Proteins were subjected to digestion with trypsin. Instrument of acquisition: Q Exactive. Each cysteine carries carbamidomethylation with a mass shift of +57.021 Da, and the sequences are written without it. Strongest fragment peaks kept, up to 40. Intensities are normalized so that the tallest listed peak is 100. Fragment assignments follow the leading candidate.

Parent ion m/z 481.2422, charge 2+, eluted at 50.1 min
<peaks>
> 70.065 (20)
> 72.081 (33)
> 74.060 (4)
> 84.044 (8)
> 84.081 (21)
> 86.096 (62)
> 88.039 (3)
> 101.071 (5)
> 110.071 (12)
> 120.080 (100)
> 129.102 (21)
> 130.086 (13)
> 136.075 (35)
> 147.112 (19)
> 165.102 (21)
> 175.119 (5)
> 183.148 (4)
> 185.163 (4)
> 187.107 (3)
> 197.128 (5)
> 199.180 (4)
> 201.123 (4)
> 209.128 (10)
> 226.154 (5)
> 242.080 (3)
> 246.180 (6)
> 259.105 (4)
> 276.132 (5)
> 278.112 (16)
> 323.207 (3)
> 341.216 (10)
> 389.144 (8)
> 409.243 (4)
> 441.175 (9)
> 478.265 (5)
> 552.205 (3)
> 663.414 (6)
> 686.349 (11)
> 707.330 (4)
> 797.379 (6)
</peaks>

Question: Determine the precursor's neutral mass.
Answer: Evaluating 2 × (m/z − 1.00728) gives 960.470 Da.

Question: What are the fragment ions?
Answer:
147.112 y(1) +K
246.180 y(2) +V
409.243 y(3) +Y
686.349 y(5) +YN
276.132 b(2) +FQ
129.102 y(1)-H2O
130.086 y(1)-NH3
797.379 y(6)-NH3
259.105 b(2)-NH3
278.112 internal-YN
441.175 internal-YNY
72.081 immonium V
84.044 immonium Q-NH3
84.081 immonium K-NH3
101.071 immonium Q
120.080 immonium F
136.075 immonium Y

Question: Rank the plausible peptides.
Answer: FQYNYVK
Confidence: 0.95
Alternatives: nothing close